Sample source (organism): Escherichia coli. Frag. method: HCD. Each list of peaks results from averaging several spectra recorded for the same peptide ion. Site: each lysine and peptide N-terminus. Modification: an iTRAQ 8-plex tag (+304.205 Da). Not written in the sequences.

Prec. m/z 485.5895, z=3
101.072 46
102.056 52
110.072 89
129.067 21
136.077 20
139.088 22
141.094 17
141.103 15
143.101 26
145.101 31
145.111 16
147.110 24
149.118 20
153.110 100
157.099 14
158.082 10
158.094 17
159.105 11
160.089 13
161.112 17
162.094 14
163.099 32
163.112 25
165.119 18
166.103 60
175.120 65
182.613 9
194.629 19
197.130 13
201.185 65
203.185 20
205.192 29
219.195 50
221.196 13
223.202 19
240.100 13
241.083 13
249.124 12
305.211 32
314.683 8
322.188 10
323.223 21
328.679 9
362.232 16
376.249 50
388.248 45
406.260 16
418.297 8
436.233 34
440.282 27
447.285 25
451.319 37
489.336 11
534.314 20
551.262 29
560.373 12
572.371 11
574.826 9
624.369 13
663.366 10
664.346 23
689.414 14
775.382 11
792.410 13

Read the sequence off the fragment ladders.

The 3+ precursor at m/z 485.5895 corresponds to a neutral mass of 1453.747 Da.

In the y series, reading runs from the C-terminus and begins at water plus a proton (19.018):
y1 175.120: +156.102 = R
y2 322.188: +147.068 = F
y3 436.233: +114.045 = N
y4 551.262: +115.029 = D
y5 664.346: +113.084 = L/I
y6 792.410: +128.064 = Q
MH+ - last y ion: 662.34 = unidentified residues

b ladder (N-terminus first), start = proton (1.007):
b1 406.260: +405.253 = T with the terminal +304.21
b3 663.366: +257.106 = a mass that would fit A + W, or E + Q

Reading, N- to C-terminus: T[257.106 Da]QLDNFR (unresolved stretches are given as masses). Leu and Ile weigh the same, so both are written L.

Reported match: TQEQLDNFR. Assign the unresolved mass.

Gap 257.106 -> QE (257.101)
The peptide's calculated mass is 1453.747 Da.

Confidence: firm, 99%
Marked peaks: 175.120 y1, 322.188 y2, 436.233 y3, 551.262 y4, 664.346 y5, 792.410 y6, 406.260 b1, 663.366 b3, 158.094 y1-NH3, 775.382 y6-NH3, 101.072 immonium Q, 102.056 immonium E, 305.211 intact tag